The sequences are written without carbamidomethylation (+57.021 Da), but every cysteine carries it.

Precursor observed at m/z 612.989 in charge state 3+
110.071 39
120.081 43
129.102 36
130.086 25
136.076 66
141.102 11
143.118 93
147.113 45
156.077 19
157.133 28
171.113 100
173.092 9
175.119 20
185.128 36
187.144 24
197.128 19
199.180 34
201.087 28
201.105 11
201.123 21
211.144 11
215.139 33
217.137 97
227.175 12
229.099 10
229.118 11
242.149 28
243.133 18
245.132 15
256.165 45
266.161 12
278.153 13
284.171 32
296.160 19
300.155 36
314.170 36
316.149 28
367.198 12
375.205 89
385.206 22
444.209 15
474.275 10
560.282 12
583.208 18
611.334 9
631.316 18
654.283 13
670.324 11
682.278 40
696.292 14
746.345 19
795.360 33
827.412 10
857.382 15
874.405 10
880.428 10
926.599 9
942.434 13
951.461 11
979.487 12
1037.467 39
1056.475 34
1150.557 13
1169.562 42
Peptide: VAELAALLNDTDHVPMK (prob. 99%)
Mods: none
Calculated mass: 1835.9451 Da
Neutral mass: 1835.945 Da
Order taken from the database: V1-A2, L4-L7, T11-D12
Peaks accounted for:
110.071 39 immonium H
120.081 43 ?
129.102 36 y1-H2O
130.086 25 y1-NH3
136.076 66 ?
141.102 11 ?
143.118 93 a2
147.113 45 y1
156.077 19 ?
157.133 28 ?
171.113 100 b2
173.092 9 ?
175.119 20 ?
185.128 36 ?
187.144 24 ?
197.128 19 ?
199.180 34 ?
201.087 28 ?
201.105 11 ?
201.123 21 ?
211.144 11 ?
215.139 33 ?
217.137 97 ?
227.175 12 ?
229.099 10 ?
229.118 11 ?
242.149 28 ?
243.133 18 ?
245.132 15 ?
256.165 45 internal LAA
266.161 12 ?
278.153 13 y2
284.171 32 ?
296.160 19 internal AEL-H2O
300.155 36 b3
314.170 36 internal AEL
316.149 28 ?
367.198 12 ?
375.205 89 y3
385.206 22 internal AELA
444.209 15 internal LNDT
474.275 10 y4
560.282 12 ?
583.208 18 ?
611.334 9 y5
631.316 18 ?
654.283 13 ?
670.324 11 ?
682.278 40 ?
696.292 14 ?
746.345 19 ?
795.360 33 ?
827.412 10 y7
857.382 15 ?
874.405 10 ?
880.428 10 ?
926.599 9 ?
942.434 13 y8
951.461 11 ?
979.487 12 ?
1037.467 39 ?
1056.475 34 y9
1150.557 13 ?
1169.562 42 y10

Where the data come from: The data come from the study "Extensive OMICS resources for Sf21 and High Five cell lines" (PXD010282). Species in the dataset: Spodoptera frugiperda and Trichoplusia ni. Sample conditions: strain: Sf21; material: cells; extract: tryptic peptides, high pH reversed-phase prefractionated; method: MaxQuant Andromeda peak list, HCD FTMS. Digestion protease: trypsin. Fragment peaks have been charge-reduced to 1+ wherever their charge could be determined.